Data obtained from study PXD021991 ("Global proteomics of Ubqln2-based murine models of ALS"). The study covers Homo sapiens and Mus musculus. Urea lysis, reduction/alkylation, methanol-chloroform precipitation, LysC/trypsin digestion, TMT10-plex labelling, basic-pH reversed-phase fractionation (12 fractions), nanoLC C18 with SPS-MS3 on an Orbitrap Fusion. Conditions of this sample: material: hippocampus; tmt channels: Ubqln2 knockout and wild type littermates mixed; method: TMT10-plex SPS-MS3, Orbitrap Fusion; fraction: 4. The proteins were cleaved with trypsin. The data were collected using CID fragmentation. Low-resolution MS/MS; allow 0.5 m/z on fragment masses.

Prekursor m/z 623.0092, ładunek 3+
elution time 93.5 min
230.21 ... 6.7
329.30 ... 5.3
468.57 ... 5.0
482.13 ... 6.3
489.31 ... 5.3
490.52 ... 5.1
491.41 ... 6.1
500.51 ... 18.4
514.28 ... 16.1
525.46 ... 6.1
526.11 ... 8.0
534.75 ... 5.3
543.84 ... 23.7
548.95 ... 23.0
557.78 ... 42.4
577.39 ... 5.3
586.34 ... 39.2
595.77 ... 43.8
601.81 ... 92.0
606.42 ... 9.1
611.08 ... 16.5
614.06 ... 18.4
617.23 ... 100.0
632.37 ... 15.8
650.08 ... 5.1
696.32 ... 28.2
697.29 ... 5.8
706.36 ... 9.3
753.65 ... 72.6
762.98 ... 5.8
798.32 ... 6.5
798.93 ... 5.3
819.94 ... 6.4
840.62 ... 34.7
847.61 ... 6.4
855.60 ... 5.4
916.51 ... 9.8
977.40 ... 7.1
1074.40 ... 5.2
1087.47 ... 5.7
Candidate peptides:
1. [+229.1629]-TFAM[+15.9949]PPHSPSLIAPR - 0.99
Mods: a TMT 6/10/11-plex tag on the N-terminus and oxidation on M4
Precursor mass error: +1.8 ppm
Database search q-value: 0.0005
Measured neutral mass: 1866.006 Da
Labelled peaks:
617.23: p-H2O+++
753.65: y7
557.78: b8++
586.34: y11++
840.62: y8
696.32: b4
548.95: b8-H2O++
514.28: b7++
706.36: b11++
606.42: b9++
977.40: y9
798.32: b13++
762.98: b12++
697.29: b4 13C
489.31: y9++
577.39: y11-H2O++
1074.40: y10
650.08: b10++